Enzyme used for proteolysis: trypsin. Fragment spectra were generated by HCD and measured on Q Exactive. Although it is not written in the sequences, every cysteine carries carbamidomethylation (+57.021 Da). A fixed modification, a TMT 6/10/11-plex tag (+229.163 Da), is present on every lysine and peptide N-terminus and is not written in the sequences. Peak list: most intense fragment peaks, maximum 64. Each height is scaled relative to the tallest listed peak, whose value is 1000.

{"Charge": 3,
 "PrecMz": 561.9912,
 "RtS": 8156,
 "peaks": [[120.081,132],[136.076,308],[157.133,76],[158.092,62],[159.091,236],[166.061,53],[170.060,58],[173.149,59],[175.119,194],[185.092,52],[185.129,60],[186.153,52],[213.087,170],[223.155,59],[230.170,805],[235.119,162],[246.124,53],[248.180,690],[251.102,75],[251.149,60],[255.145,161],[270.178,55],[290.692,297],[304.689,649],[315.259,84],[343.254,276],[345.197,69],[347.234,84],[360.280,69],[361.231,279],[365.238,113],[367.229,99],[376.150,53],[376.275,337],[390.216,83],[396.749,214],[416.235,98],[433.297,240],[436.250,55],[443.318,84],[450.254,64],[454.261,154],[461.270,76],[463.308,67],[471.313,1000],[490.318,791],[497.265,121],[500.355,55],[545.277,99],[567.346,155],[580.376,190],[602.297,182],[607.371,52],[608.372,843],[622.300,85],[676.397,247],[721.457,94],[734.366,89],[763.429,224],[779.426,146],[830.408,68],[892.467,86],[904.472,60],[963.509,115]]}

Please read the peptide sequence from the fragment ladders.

Since the precursor at m/z 561.9912 has charge 3+, its neutral mass is 1682.952 Da.

With water plus a proton (19.018) as the starting point, the y ladder from the C-terminus reads:
y1 376.275: +357.257 = K(+229.16)
y2 433.297: +57.022 = G
y3 490.318: +57.021 = G
y4 676.397: +186.079 = W
y5 763.429: +87.032 = S
y6 892.467: +129.038 = E
y7 963.509: +71.042 = A
Gap from the last y ion to MH+: 720.45 = a stretch of undetermined residues

b series read N-terminus first; origin at a proton (1.007):
b1 343.254: +342.247 = L/I with the terminal +229.16
b2 471.313: +128.059 = Q
b3 608.372: +137.059 = H
b4 721.457: +113.085 = L/I

The peptide matched here is LQHLAESWGGK; its mass is calculated as 1682.951 Da. Note that the steps do not separate L from I.

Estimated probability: 99%
Identified fragments: {"376.28": "y1", "433.30": "y2", "490.32": "y3", "676.40": "y4", "763.43": "y5", "892.47": "y6", "963.51": "y7", "343.25": "b1", "471.31": "b2", "608.37": "b3", "304.69": "b3²⁺", "721.46": "b4", "361.23": "b4²⁺", "396.75": "b5²⁺", "461.27": "b6²⁺", "315.26": "a1", "443.32": "a2", "580.38": "a3", "157.13": "int LA-CO", "185.13": "int LA", "223.16": "int HL-CO", "251.15": "int HL", "159.09": "immonium W", "230.17": "tag ion"}